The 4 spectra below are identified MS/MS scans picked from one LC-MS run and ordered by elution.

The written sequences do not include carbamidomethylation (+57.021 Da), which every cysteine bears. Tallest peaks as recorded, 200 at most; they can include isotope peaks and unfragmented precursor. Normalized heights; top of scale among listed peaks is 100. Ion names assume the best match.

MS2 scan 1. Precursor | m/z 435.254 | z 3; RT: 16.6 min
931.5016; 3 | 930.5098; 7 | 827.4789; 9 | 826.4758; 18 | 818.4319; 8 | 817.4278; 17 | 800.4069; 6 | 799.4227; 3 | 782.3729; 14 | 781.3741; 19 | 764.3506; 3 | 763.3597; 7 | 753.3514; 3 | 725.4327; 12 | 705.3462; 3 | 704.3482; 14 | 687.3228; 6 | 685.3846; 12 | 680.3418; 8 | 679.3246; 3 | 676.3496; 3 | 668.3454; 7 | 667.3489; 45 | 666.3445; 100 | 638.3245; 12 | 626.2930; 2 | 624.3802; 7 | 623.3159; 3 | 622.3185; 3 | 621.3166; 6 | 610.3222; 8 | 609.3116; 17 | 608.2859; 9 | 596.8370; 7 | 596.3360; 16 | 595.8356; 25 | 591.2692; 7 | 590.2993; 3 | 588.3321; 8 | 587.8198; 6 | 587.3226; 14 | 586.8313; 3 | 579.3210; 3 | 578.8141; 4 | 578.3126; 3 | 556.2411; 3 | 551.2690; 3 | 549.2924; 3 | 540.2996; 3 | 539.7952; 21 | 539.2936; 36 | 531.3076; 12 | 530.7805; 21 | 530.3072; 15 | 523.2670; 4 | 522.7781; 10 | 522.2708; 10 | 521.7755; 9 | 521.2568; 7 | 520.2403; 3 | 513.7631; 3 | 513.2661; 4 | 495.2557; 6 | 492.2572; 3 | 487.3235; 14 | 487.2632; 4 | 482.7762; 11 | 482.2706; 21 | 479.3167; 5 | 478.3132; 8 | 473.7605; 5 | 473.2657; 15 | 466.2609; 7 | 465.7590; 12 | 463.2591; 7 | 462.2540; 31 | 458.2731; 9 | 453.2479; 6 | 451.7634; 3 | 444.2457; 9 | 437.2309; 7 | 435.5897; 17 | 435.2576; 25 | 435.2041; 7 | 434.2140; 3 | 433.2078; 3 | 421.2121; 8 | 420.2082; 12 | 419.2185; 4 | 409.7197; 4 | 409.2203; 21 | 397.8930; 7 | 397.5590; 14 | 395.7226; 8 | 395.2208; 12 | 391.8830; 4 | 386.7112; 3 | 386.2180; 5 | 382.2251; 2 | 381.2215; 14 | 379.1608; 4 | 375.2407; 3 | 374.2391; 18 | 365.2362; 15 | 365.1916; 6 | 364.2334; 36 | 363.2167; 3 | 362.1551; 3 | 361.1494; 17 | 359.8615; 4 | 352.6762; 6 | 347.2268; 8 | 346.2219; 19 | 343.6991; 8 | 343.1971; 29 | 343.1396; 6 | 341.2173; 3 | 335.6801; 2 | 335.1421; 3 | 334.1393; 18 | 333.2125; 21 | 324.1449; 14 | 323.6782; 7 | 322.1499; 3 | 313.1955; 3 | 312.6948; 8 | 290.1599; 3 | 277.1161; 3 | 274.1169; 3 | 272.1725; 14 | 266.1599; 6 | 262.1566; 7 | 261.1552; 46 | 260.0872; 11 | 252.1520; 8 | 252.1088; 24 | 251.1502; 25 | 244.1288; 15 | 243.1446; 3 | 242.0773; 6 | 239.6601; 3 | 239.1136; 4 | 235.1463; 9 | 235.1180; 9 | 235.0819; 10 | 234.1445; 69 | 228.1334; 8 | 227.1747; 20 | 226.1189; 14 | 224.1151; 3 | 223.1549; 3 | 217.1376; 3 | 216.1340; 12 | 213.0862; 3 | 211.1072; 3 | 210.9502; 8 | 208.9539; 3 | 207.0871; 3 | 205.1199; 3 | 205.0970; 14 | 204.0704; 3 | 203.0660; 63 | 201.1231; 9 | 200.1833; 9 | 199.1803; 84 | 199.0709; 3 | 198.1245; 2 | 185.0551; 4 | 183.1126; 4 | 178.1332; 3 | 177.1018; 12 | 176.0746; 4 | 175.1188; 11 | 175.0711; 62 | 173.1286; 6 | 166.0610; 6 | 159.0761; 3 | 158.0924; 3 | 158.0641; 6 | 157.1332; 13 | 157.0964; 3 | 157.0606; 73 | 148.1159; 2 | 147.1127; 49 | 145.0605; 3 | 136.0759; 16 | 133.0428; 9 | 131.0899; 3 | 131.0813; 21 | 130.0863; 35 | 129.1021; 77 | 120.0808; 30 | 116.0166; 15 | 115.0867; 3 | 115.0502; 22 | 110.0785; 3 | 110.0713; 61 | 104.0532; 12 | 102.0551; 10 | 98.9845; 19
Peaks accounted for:
| m/z | ion |
|---|---|
| 147.11 | y1 +K |
| 261.16 | y2 +N |
| 131.08 | y2^2 |
| 374.24 | y3 +I |
| 487.32 | y4 +L |
| 624.38 | y5 +H |
| 312.69 | y5^2 |
| 725.43 | y6 +T |
| 363.22 | y6^2 |
| 826.48 | y7 +T |
| 482.27 | y8^2 +H |
| 539.29 | y9^2 +N |
| 359.86 | y9^3 |
| 595.84 | y10^2 +L |
| 397.56 | y10^3 |
| 227.17 | b2 +LL |
| 341.22 | b3 +N |
| 817.43 | b7 |
| 409.22 | b7^2 |
| 930.51 | b8 +L |
| 465.76 | b8^2 |
| 129.10 | y1-H2O |
| 130.09 | y1-NH3 |
| 243.14 | y2-H2O |
| 244.13 | y2-NH3 |
| 473.27 | y8-H2O^2 |
| 473.76 | y8-NH3^2 |
| 530.78 | y9-NH3^2 |
| 586.83 | y10-H2O^2 |
| 587.32 | y10-NH3^2 |
| 799.42 | b7-H2O |
| 800.41 | b7-NH3 |
| 199.18 | a2 |
| 365.19 | internal-LNH |
| 453.25 | internal-TTHL |
| 110.07 | immonium H |
| 131.09 | y1-NH3 M+1 |
| 148.12 | y1 M+1 |
| 200.18 | a2 M+1 |
| 262.16 | y2 M+1 |
| 313.20 | y5^2 M+1 |
| 375.24 | y3 M+1 |
| 397.89 | y10^3 M+1 |
| 409.72 | b7^2 M+1 |
| 466.26 | b8^2 M+1 |
| 482.78 | y8^2 M+1 |
| 539.80 | y9^2 M+1 |
| 540.30 | y9^2 M+2 |
| 587.82 | y10-NH3^2 M+1 |
| 596.34 | y10^2 M+1 |
| 596.84 | y10^2 M+2 |
| 818.43 | b7 M+1 |
| 827.48 | y7 M+1 |
Proposed peptide: LLNHTTHLINK (very strong)
Backbone bonds with an ion: 10 of 10; Observed mass: 1302.740 Da
Looks chimeric with: HLIPCASTGESK, charge 3, m/z 433.88; its peaks: y2 234.14, b2 251.15, b3 364.23, y4 420.21, y5 521.26, y6 608.29, b5 621.32, y7 679.32

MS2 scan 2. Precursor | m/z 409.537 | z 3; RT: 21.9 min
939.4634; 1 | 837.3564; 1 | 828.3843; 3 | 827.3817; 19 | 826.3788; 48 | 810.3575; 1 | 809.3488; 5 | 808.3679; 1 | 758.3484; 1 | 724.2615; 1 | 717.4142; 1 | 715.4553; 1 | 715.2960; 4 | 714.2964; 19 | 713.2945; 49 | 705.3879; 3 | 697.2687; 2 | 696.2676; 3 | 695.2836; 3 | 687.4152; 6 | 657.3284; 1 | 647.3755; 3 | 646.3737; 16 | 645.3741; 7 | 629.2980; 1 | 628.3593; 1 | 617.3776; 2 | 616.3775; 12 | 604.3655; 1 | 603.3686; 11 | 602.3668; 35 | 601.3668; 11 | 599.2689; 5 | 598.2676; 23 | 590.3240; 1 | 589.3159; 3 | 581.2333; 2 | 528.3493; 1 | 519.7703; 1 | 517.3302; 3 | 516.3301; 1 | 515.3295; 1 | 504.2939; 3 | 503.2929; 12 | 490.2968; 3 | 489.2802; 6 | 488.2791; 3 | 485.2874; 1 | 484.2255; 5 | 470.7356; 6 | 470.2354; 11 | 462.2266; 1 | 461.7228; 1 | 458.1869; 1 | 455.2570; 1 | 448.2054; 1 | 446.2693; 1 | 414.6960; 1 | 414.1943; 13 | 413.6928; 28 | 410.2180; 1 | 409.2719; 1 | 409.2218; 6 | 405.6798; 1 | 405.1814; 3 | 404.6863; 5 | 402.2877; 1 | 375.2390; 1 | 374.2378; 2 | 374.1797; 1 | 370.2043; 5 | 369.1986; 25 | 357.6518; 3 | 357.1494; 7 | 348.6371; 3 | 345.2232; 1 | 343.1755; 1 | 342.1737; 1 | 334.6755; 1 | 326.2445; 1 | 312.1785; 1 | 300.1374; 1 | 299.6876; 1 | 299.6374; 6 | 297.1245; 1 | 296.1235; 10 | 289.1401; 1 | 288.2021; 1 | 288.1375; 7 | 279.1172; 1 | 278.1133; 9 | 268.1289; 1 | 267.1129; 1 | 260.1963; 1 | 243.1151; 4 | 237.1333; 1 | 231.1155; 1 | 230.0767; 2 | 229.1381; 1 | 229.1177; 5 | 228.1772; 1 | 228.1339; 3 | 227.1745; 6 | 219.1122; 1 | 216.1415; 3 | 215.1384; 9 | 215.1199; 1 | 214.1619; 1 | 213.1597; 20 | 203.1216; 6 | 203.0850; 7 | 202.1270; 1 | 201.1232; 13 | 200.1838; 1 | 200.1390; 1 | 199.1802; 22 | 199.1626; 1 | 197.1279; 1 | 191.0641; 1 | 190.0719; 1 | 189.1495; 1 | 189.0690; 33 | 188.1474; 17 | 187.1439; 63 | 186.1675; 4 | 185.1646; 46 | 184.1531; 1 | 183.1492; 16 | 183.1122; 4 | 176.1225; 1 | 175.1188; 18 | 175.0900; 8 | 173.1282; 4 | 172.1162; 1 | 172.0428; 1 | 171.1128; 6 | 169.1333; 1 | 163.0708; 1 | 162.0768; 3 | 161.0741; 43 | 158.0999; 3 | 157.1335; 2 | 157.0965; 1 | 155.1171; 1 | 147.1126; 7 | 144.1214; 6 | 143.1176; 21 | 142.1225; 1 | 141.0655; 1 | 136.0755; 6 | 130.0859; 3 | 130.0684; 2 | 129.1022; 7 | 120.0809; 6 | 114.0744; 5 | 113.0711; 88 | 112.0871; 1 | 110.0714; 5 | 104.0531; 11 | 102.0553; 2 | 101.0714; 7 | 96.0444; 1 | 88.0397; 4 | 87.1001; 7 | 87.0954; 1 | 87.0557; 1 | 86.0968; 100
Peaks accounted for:
| m/z | ion |
|---|---|
| 175.12 | y1 +R |
| 312.18 | y2 +H |
| 369.20 | y3 +G |
| 484.23 | y4 +D |
| 598.27 | y5 +N |
| 299.64 | y5^2 |
| 713.29 | y6 +D |
| 357.15 | y6^2 |
| 826.38 | y7 +L |
| 413.69 | y7^2 |
| 939.46 | y8 +I |
| 470.24 | y8^2 |
| 519.77 | y9^2 +V |
| 189.07 | b2 +GM |
| 288.14 | b3 +V |
| 695.28 | y6-H2O |
| 696.27 | y6-NH3 |
| 348.64 | y6-NH3^2 |
| 808.37 | y7-H2O |
| 809.35 | y7-NH3 |
| 404.69 | y7-H2O^2 |
| 405.18 | y7-NH3^2 |
| 461.72 | y8-NH3^2 |
| 161.07 | a2 |
| 185.16 | internal-VI-CO |
| 199.18 | internal-IL-CO |
| 201.12 | internal-LD-CO |
| 203.12 | internal-MV-CO |
| 213.16 | internal-VI |
| 227.17 | internal-IL |
| 229.12 | internal-LD |
| 230.08 | internal-DN |
| 231.12 | internal-MV |
| 326.24 | internal-VIL |
| 458.19 | internal-LDND |
| 86.10 | immonium L/I |
| 87.06 | immonium N |
| 88.04 | immonium D |
| 104.05 | immonium M |
| 110.07 | immonium H |
| 112.09 | immonium R-NH3 |
| 87.10 | immonium L/I M+1 |
| 162.08 | a2 M+1 |
| 176.12 | y1 M+1 |
| 186.17 | internal-VI-CO M+1 |
| 190.07 | b2 M+1 |
| 200.18 | internal-IL-CO M+1 |
| 202.13 | internal-LD-CO M+1 |
| 214.16 | internal-VI M+1 |
| 228.18 | internal-IL M+1 |
| 289.14 | b3 M+1 |
| 300.14 | y5^2 M+1 |
| 357.65 | y6^2 M+1 |
| 370.20 | y3 M+1 |
| 405.68 | y7-NH3^2 M+1 |
| 414.19 | y7^2 M+1 |
| 414.70 | y7^2 M+2 |
| 462.23 | y8-NH3^2 M+1 |
| 470.74 | y8^2 M+1 |
| 599.27 | y5 M+1 |
| 697.27 | y6-NH3 M+1 |
| 714.30 | y6 M+1 |
| 715.30 | y6 M+2 |
| 810.36 | y7-NH3 M+1 |
| 827.38 | y7 M+1 |
| 828.38 | y7 M+2 |
Proposed peptide: GMVILDNDGHR (very strong)
Backbone bonds with an ion: 9 of 10; Observed mass: 1225.589 Da

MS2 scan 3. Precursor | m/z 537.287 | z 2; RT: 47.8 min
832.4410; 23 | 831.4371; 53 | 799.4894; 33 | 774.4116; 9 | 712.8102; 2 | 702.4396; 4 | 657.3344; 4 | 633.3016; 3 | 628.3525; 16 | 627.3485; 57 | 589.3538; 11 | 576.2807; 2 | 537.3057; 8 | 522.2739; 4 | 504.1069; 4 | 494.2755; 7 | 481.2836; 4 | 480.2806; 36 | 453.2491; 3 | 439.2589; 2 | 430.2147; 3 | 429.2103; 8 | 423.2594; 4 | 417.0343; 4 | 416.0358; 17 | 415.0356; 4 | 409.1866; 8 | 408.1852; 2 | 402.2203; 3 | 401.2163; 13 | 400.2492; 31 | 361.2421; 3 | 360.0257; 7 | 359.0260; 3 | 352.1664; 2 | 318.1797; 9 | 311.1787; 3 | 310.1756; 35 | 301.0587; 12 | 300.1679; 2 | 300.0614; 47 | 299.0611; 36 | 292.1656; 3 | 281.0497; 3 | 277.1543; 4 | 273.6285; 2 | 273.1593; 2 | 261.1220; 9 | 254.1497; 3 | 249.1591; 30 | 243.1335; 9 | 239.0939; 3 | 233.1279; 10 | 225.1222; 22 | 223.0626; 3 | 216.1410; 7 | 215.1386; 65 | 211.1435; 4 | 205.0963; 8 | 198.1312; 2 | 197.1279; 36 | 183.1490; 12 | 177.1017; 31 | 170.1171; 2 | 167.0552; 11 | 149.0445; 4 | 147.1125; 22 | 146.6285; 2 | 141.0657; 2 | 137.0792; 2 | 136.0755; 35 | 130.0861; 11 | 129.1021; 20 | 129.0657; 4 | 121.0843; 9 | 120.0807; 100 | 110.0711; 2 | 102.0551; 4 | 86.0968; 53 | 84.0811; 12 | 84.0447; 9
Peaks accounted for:
| m/z | ion |
|---|---|
| 147.11 | y1 +K |
| 310.18 | y2 +Y |
| 423.26 | y3 +L |
| 480.28 | y4 +G |
| 627.35 | y5 +F |
| 774.41 | y6 +F |
| 831.44 | y7 +G |
| 243.13 | b2 +EL |
| 129.10 | y1-H2O |
| 130.09 | y1-NH3 |
| 292.17 | y2-H2O |
| 225.12 | b2-H2O |
| 429.21 | b4-H2O |
| 576.28 | b5-H2O |
| 633.30 | b6-H2O |
| 102.06 | a1 |
| 215.14 | a2 |
| 177.10 | internal-GF-CO |
| 205.10 | internal-GF |
| 249.16 | internal-LY-CO |
| 277.15 | internal-LY |
| 318.18 | internal-LGF |
| 352.17 | internal-GFF |
| 409.19 | internal-GFFG |
| 84.04 | immonium E-H2O |
| 84.08 | immonium K-NH3 |
| 86.10 | immonium L/I |
| 120.08 | immonium F |
| 136.08 | immonium Y |
| 121.08 | immonium F M+1 |
| 137.08 | immonium Y M+1 |
| 216.14 | a2 M+1 |
| 311.18 | y2 M+1 |
| 430.21 | b4-H2O M+1 |
| 481.28 | y4 M+1 |
| 628.35 | y5 M+1 |
| 832.44 | y7 M+1 |
Proposed peptide: ELGFFGLYK (very strong)
Backbone bonds with an ion: 7 of 8; Observed mass: 1072.559 Da

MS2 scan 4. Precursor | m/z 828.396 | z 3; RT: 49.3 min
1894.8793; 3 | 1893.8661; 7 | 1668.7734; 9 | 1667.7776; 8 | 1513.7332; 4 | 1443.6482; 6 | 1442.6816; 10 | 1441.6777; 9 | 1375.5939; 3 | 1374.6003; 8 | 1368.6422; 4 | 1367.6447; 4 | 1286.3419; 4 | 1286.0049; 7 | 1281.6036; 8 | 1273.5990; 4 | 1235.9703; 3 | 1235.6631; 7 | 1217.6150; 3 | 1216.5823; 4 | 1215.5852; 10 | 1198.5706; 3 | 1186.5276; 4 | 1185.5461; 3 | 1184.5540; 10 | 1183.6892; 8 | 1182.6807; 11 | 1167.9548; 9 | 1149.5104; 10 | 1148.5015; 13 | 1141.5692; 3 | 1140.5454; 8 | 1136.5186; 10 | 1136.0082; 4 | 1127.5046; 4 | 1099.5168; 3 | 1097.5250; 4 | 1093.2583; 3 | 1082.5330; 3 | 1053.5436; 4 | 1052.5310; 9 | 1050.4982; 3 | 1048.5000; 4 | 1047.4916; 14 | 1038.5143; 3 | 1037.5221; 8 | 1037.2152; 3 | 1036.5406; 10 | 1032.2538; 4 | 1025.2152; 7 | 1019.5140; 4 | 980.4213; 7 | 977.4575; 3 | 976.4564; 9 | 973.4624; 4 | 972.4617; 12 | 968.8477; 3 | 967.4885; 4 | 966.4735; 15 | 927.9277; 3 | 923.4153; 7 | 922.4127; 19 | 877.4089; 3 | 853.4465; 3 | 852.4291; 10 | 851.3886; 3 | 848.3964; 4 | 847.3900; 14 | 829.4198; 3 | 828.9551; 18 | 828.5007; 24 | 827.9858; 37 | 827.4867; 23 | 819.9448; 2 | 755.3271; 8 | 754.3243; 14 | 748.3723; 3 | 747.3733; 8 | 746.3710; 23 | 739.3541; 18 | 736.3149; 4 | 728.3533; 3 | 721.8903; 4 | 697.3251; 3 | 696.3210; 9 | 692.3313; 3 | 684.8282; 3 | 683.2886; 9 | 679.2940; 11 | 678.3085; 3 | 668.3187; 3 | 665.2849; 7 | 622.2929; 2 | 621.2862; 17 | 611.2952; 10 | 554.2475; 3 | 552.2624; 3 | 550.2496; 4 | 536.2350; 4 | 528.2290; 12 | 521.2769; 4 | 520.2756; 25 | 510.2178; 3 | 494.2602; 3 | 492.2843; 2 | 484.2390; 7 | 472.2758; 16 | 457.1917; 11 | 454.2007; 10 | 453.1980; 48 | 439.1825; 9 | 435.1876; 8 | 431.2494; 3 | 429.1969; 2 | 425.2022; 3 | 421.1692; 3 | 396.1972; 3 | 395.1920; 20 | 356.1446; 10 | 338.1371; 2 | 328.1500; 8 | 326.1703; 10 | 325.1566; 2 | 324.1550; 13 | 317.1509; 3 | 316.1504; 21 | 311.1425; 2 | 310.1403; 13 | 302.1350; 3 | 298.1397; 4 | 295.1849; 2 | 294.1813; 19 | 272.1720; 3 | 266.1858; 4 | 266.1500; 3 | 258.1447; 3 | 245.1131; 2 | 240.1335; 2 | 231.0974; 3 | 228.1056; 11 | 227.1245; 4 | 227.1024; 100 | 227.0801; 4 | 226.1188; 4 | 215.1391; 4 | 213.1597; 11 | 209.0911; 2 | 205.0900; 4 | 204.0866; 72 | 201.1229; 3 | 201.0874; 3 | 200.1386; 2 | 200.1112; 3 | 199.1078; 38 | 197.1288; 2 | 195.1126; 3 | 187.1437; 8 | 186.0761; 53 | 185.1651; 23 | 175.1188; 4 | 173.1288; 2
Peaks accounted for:
| m/z | ion |
|---|---|
| 175.12 | y1 +R |
| 611.30 | y4 +CYL |
| 739.35 | y5 +Q |
| 852.43 | y6 +L |
| 966.47 | y7 +N |
| 1097.53 | y8 +M |
| 1184.55 | y9 +S |
| 1513.73 | y12 +ESL |
| 1136.01 | y18^2 |
| 213.16 | b2 +VL |
| 429.20 | b7^2 |
| 1099.52 | b9 +IE |
| 550.25 | b9^2 |
| 1186.53 | b10 +S |
| 1367.64 | y11-NH3 |
| 1127.50 | y18-NH3^2 |
| 1281.60 | b11-H2O |
| 1368.64 | b12-H2O |
| 684.83 | b12-H2O^2 |
| 927.93 | b16-H2O^2 |
| 185.17 | a2 |
| 1136.52 | y18^2 M+1 |
Proposed peptide: VLYNDDHIESLSMNLQCYLR (strong)
Backbone bonds with an ion: 12 of 19; Observed mass: 2482.166 Da

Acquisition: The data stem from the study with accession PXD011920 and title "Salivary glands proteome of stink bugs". The sample: material: salivary glands (mature females); extract: soluble protein, trypsin digest. Peptides were generated by digestion with trypsin. MS instrument: Q Exactive Plus.